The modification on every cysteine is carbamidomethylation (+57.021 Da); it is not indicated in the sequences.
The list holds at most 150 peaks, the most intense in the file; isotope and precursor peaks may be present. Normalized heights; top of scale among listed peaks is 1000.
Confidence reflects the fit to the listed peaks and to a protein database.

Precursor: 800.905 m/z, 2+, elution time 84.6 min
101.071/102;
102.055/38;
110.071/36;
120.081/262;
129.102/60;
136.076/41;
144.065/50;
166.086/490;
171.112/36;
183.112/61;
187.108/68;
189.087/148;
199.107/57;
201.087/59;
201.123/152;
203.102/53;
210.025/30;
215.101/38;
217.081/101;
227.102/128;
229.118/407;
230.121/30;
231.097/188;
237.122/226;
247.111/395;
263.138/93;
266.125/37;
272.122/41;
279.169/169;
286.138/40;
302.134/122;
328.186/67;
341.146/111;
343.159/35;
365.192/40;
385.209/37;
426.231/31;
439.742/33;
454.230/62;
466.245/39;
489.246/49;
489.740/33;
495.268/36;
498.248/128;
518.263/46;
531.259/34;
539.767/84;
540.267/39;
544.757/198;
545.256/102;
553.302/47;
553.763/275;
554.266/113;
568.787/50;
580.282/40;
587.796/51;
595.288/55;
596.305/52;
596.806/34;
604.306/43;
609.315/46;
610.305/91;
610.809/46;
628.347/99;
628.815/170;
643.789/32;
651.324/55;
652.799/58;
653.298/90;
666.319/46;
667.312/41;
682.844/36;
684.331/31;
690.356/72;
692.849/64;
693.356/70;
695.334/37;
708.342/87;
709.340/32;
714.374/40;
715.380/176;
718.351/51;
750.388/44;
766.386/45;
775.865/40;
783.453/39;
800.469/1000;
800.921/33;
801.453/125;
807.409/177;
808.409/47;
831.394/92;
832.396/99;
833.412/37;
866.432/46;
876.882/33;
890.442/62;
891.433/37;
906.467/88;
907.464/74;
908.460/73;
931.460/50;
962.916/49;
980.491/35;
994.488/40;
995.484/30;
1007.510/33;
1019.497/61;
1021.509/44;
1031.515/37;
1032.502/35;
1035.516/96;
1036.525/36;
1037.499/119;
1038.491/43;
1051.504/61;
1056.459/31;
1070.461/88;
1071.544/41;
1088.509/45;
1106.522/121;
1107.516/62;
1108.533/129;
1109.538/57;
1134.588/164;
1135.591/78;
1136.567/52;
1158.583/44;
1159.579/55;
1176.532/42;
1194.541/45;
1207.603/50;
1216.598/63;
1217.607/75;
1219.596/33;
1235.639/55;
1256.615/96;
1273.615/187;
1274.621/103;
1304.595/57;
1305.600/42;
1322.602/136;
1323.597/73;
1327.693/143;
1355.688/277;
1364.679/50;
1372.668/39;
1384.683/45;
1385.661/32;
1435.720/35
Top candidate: LDVGGGATVHQVTEAF, secure
Bonds covered: 12 of 15; From protein: Succinate--CoA ligase [ADP-forming] subunit beta, mitochondrial (SUCLA2, Q9P2R7); Species: Homo sapiens; Observed mass: 1599.795 Da
Annotation: Q immonium at 101.07, E immonium at 102.06, H immonium at 110.07, F immonium at 120.08, y1 at 166.09, a2 at 201.12, b2 at 229.12, b2 M+1 at 230.12, y2 at 237.12, int(DVG) at 272.12, int(TEA) at 302.13, b3 at 328.19, int(VHQ) at 365.19, b4 at 385.21, b10++ at 454.23, b11++ at 518.26, y11++ at 580.28, b13-H2O++ at 609.32, b14++ at 682.84, b15++ at 718.35, y7 at 831.39, y9 at 1031.52, b11 at 1035.52, b11 M+1 at 1036.53, b12 at 1134.59, b12 M+1 at 1135.59, y11 at 1159.58, y12 at 1216.60, b13-H2O at 1217.61, b13 at 1235.64, y13 at 1273.62, y13 M+1 at 1274.62, b14 at 1364.68, y14 at 1372.67, b15 at 1435.72
Probably co-isolated: DTPENIVHGSGSQLF [z=2] - b2 at 217.08, y2 at 279.17, y7 at 695.33, y8 at 832.40, y9 at 931.46, y11 at 1158.58, b12 at 1194.54, b13 at 1322.60, y13 at 1384.68

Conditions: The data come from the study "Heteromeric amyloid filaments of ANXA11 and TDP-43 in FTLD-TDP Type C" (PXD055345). Sampled organism(s): Homo sapiens. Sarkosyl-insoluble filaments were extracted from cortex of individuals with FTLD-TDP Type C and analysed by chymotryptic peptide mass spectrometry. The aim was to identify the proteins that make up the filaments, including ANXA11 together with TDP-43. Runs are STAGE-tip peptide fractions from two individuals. Sample details: material: prefrontal cortex, sarkosyl-insoluble filament extract; clinical group: FTLD-TDP type C; extract: sarkosyl-insoluble, chymotrypsin digest; fraction: 2. Digestion protease: chymotrypsin. Setup: Q Exactive Plus, HCD.